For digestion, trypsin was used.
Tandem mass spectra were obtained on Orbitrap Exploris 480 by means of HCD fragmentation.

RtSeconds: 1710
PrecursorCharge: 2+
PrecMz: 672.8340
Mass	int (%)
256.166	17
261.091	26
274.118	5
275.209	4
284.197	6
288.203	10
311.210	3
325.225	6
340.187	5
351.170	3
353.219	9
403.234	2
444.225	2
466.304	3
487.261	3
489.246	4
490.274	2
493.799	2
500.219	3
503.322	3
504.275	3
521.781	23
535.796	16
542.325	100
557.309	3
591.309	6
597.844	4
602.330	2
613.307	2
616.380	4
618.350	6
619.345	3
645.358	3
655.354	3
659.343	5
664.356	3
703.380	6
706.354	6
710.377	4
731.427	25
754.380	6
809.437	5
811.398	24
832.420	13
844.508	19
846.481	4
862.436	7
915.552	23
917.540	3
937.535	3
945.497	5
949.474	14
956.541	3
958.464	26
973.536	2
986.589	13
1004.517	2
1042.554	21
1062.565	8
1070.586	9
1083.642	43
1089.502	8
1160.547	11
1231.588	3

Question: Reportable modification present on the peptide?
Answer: No.

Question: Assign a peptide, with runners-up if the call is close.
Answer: LAAMFGYSTDLR
Confidence: high, 99%

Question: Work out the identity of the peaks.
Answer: {"b3+": 256.166, "y2+": 288.203, "y3+": 403.234, "y4+": 504.275, "y5+": 591.309, "y6+": 754.380, "y7+": 811.398, "y8+": 958.464, "y9+": 1089.502, "y10+": 1160.547, "y11+": 1231.588}

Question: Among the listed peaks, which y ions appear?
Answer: y2, y3, y4, y5, y6, y7, y8, y9, y10 and y11.

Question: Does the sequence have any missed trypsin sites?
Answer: It has none.

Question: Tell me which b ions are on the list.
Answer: b3.